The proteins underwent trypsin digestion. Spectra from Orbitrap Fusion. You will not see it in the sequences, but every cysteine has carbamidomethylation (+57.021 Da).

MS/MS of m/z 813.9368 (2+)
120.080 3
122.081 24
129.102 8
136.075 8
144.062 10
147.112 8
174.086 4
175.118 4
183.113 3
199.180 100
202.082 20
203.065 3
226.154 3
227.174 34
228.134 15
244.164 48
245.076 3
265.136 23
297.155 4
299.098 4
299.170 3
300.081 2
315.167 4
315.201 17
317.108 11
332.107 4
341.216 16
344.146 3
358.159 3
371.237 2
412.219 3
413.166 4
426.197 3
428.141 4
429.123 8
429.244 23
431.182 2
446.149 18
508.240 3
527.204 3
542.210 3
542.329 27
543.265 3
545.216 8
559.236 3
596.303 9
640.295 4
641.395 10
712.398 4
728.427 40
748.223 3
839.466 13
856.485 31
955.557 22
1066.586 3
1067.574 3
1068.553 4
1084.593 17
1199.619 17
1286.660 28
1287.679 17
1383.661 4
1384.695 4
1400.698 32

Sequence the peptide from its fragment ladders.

With a charge of 2+, the precursor at m/z 813.9368 amounts to 1625.859 Da as a neutral molecule.

From a start of water plus a proton (19.018), the y ions read from the C-terminal end:
y1 147.112: +128.094 = K
y2 244.164: +97.052 = P
y3 315.201: +71.037 = A
y4 429.244: +114.043 = N
y5 542.329: +113.085 = L/I
y6 641.395: +99.066 = V
y7 728.427: +87.032 = S
y8 856.485: +128.058 = Q
y9 955.557: +99.072 = V
y10 1084.593: +129.036 = E
y11 1199.619: +115.026 = D
y12 1286.660: +87.041 = S
y13 1400.698: +114.038 = N
From the final y ion to the whole peptide (MH+): 226.17 = a gap consistent with L/I + L/I

b-ion ladder, read starting at the N-terminus, from a single proton (1.007):
b2 227.174: +226.167 = a gap consistent with L/I + L/I
b3 341.216: +114.042 = N

Together the steps give <226.167>NSDEVQSVLNAPK, with each open stretch written as its mass. I and L are not distinguished.

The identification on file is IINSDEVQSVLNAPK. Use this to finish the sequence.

226.167 Da is II, whose residues add up to 226.168.
Total: 1625.862 Da calculated, 1625.859 Da from the precursor.

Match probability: 99%
Marked peaks: 129.102 = y_1-H2O, 147.112 = y_1, 174.086 = internal NS-CO, 199.180 = a_2, 202.082 = internal NS, 203.065 = internal SD, 226.154 = y_2-H2O, 227.174 = b_2, 228.134 = internal IN, 244.164 = y_2, 245.076 = internal DE, 297.155 = internal INS-H2O, 299.098 = internal NSD-H2O, 299.170 = internal LNA, 315.167 = internal INS, 315.201 = y_3, 317.108 = internal NSD, 332.107 = internal SDE, 341.216 = b_3, 344.146 = internal DEV, 412.219 = y_4-NH3, 429.244 = y_4, 446.149 = internal NSDE, 542.329 = y_5, 641.395 = y_6, 728.427 = y_7, 839.466 = y_8-NH3, 856.485 = y_8, 955.557 = y_9, 1066.586 = y_10-H2O, 1067.574 = y_10-NH3, 1084.593 = y_10, 1199.619 = y_11, 1286.660 = y_12, 1383.661 = y_13-NH3, 1400.698 = y_13